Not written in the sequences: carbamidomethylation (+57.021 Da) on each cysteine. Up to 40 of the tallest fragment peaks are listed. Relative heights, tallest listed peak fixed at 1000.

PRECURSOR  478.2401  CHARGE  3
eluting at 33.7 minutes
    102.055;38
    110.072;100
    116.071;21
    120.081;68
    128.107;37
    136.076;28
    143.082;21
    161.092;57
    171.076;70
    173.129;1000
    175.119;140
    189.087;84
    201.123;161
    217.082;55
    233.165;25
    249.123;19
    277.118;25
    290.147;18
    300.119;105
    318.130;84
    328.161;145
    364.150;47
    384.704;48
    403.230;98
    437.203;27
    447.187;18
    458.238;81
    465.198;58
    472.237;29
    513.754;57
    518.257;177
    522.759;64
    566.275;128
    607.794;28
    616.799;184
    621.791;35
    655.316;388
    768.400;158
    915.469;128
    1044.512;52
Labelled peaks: 175.119 = y1, 290.147 = y2, 403.230 = y3, 518.257 = y4, 655.316 = y5, 328.161 = y5(2+), 768.400 = y6, 384.704 = y6(2+), 1044.512 = y8, 522.759 = y8(2+), 566.275 = y9(2+), 616.799 = y10(2+), 201.123 = b2, 513.754 = y8-18(2+), 607.794 = y10-18(2+), 173.129 = a2, 472.237 = parent-18(3+), 161.092 = int TS-28, 171.076 = int TS-18, 189.087 = int TS, 217.082 = int SE, 249.123 = int EF-28, 277.118 = int EF, 300.119 = int TSE-18, 318.130 = int TSE, 364.150 = int SEF, 465.198 = int TSEF, 102.055 = E immonium, 110.072 = H immonium, 120.081 = F immonium
Best hit: SLTSEFIHDIDR [99%]
Modified residues: none
Monoisotopic mass: 1431.6994 Da
Taxon: Homo sapiens
Residues the ladder does not order: S1-L2, E5-F6

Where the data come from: Material from Homo sapiens was analysed. Which fragmentation method? HCD.